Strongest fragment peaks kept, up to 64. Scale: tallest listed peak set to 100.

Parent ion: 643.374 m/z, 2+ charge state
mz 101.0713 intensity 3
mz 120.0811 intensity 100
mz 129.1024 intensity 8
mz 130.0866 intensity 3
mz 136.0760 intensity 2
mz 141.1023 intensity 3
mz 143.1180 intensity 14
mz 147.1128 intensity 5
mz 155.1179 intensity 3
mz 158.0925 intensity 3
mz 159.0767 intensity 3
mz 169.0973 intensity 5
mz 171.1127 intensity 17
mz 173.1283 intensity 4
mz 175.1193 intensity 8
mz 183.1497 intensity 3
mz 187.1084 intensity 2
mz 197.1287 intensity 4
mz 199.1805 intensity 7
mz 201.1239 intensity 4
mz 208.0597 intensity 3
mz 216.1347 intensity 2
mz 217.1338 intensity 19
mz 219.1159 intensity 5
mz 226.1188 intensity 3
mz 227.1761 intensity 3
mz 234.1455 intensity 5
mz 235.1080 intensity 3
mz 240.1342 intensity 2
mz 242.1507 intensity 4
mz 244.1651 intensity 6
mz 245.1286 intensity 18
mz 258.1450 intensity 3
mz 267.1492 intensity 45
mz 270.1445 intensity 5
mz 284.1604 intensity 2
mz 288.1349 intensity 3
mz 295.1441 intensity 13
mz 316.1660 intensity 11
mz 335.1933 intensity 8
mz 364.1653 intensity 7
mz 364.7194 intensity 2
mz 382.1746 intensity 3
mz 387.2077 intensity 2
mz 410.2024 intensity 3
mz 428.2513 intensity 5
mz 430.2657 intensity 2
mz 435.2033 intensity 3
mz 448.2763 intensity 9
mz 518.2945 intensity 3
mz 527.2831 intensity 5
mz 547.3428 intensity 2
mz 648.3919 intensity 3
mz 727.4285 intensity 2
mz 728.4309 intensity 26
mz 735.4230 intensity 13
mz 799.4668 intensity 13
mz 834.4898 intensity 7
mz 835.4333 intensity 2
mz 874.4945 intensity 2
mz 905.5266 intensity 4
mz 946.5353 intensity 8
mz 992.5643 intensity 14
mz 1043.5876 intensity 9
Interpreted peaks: 175.1193: y1 +R; 518.2945: y4 +TLE; 728.4309: y6 +PI; 364.7194: y6²⁺; 799.4668: y7 +A; 946.5353: y8 +F; 1043.5876: y9 +P; 171.1127: b2 +GL; 242.1507: b3 +A; 158.0925: y1-NH3; 143.1180: a2; 141.1023: int. AP-CO; 169.0973: int. AP; 217.1338: int. PF-CO; 245.1286: int. PF; 316.1660: int. APF; 120.0811: imm(F)
Candidate: GLAPFAPITLER via the M+1 peak
Confidence: 90%
Alternatives: ILNAFSVLPSPK - 5%
Formula: C60H97N15O16; Monoisotopic mass: 1283.7238 Da; Matched intensity: 51%; Bonds covered: 7 of 11; Measured neutral mass: 1284.733 Da (M+1 peak)
Probable second peptide in the scan: FFSAVSTVLTSK (2+), giving 147.1128: y1; 234.1455: y2; 295.1441: b2; 335.1933: y3; 382.1746: b3; 448.2763: y4; 547.3428: y5; 648.3919: y6; 735.4230: y7; 834.4898: y8; 905.5266: y9; 992.5643: y10

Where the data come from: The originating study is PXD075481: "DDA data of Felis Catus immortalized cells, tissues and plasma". This one is from Felis catus. Proteins were digested with trypsin. Instrument: Q Exactive HF, HCD.